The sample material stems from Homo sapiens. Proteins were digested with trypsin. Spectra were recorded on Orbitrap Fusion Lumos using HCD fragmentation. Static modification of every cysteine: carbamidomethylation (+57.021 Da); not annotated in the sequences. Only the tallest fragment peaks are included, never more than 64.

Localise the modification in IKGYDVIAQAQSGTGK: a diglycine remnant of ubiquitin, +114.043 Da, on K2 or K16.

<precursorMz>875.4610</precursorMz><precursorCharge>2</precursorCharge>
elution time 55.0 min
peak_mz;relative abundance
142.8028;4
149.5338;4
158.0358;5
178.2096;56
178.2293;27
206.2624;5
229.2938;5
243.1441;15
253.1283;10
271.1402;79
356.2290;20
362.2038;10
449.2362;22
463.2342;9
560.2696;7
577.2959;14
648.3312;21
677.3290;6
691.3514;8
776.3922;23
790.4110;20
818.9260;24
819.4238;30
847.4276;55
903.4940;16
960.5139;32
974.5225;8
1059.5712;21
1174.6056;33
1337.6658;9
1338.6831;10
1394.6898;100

The modification lies on K2, hence IK(gg)GYDVIAQAQSGTGK. Modification at K2 explains y9+ at 847.4276, y12+ at 1174.6056 and y14+ at 1394.6898; modification at K16 does not.

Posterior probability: 99%
Marked peaks: [(1394.6898, "y14+"), (271.1402, "int. AQA"), (847.4276, "y9+"), (1174.6056, "y12+"), (960.5139, "y10+"), (819.4238, "y15++ isotope"), (818.9260, "y15++"), (776.3922, "y8+"), (449.2362, "y5+"), (648.3312, "y7+"), (1059.5712, "y11+"), (790.4110, "b6+"), (356.2290, "b2+"), (903.4940, "b7+"), (577.2959, "y6+"), (362.2038, "y4+"), (1337.6658, "y13+"), (974.5225, "b8+"), (560.2696, "y6-NH3+")]